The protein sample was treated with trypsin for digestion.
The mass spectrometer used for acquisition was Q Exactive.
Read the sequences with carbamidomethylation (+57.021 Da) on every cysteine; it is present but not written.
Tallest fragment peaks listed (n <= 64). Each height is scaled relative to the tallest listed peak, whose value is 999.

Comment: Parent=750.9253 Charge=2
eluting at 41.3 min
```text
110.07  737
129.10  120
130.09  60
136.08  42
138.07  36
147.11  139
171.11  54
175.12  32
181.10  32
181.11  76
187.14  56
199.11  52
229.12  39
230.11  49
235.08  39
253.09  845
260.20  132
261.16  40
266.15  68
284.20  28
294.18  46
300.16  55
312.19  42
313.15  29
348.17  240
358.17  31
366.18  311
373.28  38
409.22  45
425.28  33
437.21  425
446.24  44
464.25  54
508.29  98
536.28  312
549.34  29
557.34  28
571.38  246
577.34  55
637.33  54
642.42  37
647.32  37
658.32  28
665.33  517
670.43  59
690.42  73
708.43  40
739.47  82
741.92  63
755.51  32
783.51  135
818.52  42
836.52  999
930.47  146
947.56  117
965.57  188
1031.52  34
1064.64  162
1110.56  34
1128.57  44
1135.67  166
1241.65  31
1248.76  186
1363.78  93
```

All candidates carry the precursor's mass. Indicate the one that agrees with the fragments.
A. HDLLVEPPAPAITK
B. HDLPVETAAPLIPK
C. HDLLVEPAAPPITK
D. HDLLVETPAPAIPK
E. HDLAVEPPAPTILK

Chosen: E (HDLAVEPPAPTILK).

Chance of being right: 99%
Identified fragments: immonium H 110.07, y1-H2O 129.10, y1-NH3 130.09, y1 147.11, internal AV 171.11, internal PT-H2O 181.10, internal PT 199.11, internal DL 229.12, b2-H2O 235.08, b2 253.09, y2 260.20, internal PPA 266.15, internal LAV 284.20, internal PTI-H2O 294.18, internal DLA 300.16, internal PTI 312.19, b3-H2O 348.17, b3 366.18, y3 373.28, a4 409.22, internal PTIL 425.28, b4 437.21, internal PPAPT 464.25, a5 508.29, b5 536.28, y5 571.38, internal PPAPTI 577.34, a6 637.33, y6 642.42, b6-H2O 647.32, b6 665.33, y7 739.47, prec-H2O++ 741.92, y8-H2O 818.52, y8 836.52, b9 930.47, y9-H2O 947.56, y9 965.57, y10 1064.64, b11-H2O 1110.56, b11 1128.57, y11 1135.67, b12 1241.65, y12 1248.76, y13 1363.78